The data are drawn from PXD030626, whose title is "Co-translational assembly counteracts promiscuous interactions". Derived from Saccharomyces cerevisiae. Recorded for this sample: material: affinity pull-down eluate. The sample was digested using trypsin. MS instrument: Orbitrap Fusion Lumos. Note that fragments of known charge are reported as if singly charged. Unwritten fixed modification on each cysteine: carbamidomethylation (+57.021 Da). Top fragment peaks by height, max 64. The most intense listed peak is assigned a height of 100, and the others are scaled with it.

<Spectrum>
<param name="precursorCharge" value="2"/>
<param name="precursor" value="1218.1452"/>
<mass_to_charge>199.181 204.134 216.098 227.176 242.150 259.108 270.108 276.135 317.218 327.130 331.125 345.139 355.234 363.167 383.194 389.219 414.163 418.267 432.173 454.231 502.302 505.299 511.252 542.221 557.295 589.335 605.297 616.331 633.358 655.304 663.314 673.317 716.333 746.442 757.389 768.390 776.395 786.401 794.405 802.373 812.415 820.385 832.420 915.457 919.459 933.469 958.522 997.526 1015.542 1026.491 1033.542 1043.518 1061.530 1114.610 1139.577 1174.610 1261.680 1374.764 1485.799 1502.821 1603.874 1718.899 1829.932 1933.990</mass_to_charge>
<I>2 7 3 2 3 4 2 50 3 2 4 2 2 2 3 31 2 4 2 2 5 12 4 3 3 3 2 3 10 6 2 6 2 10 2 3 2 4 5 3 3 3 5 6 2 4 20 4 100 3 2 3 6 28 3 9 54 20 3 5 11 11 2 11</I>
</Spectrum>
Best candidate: FQILSQDTQIFVGPDIQSTIGK - 0.99
Mods: none
Elemental formula: C110H175N27O35
Theoretical neutral mass: 2434.2744 Da
Matched intensity: 88%
Protein's organism: Saccharomyces cerevisiae
Residues whose order the peaks leave open: F1-Q2, P14-D15, G21-K22
What each peak is:
IL-CO internal: 199.181
y2: 204.134
SQ internal: 216.098
IL internal: 227.176
QI internal: 242.150
b2-NH3: 259.108
GPD internal: 270.108
b2: 276.135
y3: 317.218
QDT-H2O internal: 327.130
SQD internal: 331.125
QDT internal: 345.139
QIL internal: 355.234
GPDI internal: 383.194
b3: 389.219
y4: 418.267
SQDT internal: 432.173
PDIQ internal: 454.231
b4: 502.302
y5: 505.299
b5: 589.335
y6-NH3: 616.331
y6: 633.358
y7: 746.442
b7: 832.420
b8-H2O: 915.457
b8: 933.469
y9: 958.522
y10-H2O: 997.526
y10: 1015.542
b9-H2O: 1043.518
b9: 1061.530
y11: 1114.610
b10: 1174.610
y12: 1261.680
y13: 1374.764
y14-NH3: 1485.799
y14: 1502.821
y15: 1603.874
y16: 1718.899
y17-NH3: 1829.932
y18: 1933.990